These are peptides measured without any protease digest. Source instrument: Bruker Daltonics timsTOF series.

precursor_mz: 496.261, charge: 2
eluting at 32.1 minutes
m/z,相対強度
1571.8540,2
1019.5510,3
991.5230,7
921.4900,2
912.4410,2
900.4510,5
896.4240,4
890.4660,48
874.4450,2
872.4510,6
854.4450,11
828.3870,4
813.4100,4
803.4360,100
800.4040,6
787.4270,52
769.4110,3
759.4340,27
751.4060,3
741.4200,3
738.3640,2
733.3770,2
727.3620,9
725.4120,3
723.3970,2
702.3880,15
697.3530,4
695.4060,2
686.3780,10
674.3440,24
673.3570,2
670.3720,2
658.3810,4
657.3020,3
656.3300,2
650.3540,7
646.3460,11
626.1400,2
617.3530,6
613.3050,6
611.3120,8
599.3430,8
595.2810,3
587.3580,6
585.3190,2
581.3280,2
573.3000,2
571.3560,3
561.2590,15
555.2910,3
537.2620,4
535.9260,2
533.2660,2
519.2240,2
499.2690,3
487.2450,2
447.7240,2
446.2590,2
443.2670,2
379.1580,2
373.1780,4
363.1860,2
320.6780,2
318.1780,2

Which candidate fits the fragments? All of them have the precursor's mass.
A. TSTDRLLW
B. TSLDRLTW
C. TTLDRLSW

Choice A, TSTDRLLW.

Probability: 99%
Peaks accounted for: 318.18 y2, 587.36 y4, 702.39 y5, 803.44 y6, 890.47 y7, 561.26 b5, 674.34 b6, 787.43 b7, 872.45 y7-H2O, 656.33 b6-H2O, 769.41 b7-H2O, 533.27 a5, 646.35 a6, 759.43 a7, 991.52 precursor, 373.18 internal TDR